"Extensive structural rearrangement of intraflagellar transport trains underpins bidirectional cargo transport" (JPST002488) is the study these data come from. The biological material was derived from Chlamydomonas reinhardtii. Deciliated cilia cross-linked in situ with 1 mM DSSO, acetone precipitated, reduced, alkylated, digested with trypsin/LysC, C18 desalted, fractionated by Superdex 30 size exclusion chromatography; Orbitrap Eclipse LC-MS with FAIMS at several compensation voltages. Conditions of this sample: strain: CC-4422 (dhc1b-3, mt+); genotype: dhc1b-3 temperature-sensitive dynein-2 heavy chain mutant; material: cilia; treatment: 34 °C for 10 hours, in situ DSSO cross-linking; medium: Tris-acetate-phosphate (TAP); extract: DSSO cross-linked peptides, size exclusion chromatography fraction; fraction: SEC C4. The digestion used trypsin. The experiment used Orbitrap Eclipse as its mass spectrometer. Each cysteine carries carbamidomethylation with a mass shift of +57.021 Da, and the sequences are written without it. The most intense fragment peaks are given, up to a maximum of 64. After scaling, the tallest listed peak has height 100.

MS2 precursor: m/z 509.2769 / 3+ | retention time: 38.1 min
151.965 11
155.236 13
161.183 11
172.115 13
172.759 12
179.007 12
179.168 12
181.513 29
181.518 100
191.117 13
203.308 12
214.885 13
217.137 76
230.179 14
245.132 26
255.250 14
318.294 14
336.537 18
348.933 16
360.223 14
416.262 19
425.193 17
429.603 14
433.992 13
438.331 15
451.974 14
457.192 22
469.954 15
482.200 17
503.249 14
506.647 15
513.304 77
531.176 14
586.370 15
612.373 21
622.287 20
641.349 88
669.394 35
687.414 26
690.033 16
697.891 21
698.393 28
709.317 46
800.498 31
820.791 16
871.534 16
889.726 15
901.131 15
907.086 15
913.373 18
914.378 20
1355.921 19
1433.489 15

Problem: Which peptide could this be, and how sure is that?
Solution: MITGDHALTAVAIGR
ID confidence: 99%

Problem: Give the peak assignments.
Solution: 641.349 y13++ | 217.137 a2+ | 800.498 y8+ | 698.393 y14++ isotope | 245.132 b2+ | 687.414 y7+ | 697.891 y14++ | 416.262 y4+ | 871.534 y9+ | 586.370 y6+

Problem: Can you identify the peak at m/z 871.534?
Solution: At m/z 871.534: y9+, corresponding to the last 9 residues (ALTAVAIGR), charge 1+.

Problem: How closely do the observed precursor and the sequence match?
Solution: A theoretical m/z of 509.2767 puts the error at +0.4 ppm.